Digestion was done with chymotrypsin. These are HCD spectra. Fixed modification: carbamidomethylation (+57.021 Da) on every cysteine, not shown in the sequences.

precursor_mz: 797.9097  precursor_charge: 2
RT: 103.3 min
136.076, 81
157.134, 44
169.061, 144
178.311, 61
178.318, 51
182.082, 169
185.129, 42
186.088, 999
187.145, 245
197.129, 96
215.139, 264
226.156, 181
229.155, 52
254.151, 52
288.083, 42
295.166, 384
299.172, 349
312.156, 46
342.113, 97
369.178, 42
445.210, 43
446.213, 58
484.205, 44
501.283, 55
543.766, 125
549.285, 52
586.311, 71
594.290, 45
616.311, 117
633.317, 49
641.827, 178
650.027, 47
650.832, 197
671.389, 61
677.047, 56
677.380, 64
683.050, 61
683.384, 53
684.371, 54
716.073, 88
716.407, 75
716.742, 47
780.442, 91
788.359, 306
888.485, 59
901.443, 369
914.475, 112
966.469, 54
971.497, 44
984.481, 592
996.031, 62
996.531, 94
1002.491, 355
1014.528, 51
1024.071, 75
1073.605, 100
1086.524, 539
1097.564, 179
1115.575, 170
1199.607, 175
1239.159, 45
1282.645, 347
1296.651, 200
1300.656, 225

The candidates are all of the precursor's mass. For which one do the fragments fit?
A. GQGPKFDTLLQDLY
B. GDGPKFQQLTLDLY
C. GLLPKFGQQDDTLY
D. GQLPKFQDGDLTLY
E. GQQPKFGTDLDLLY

Choice D (GQLPKFQDGDLTLY). Totals of matched b and y ions: 5 for A, 6 for B, 5 for C, 13 for D and 6 for E.

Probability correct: 99%
Ions assigned:
* 182.082 = y1
* 295.166 = y2
* 1296.651 = y11
* 186.088 = b2
* 299.172 = b3
* 671.389 = b6
* 914.475 = b8
* 971.497 = b9
* 1086.524 = b10
* 543.766 = b10++
* 1199.607 = b11
* 1300.656 = b12
* 650.832 = b12++
* 169.061 = b2-NH3
* 1282.645 = b12-H2O
* 641.827 = b12-H2O++
* 187.145 = int LT-CO
* 197.129 = int LT-H2O
* 215.139 = int LT
* 226.156 = int PK
* 288.083 = int DGD
* 501.283 = int PKFQ
* 616.311 = int PKFQD
* 136.076 = immonium Y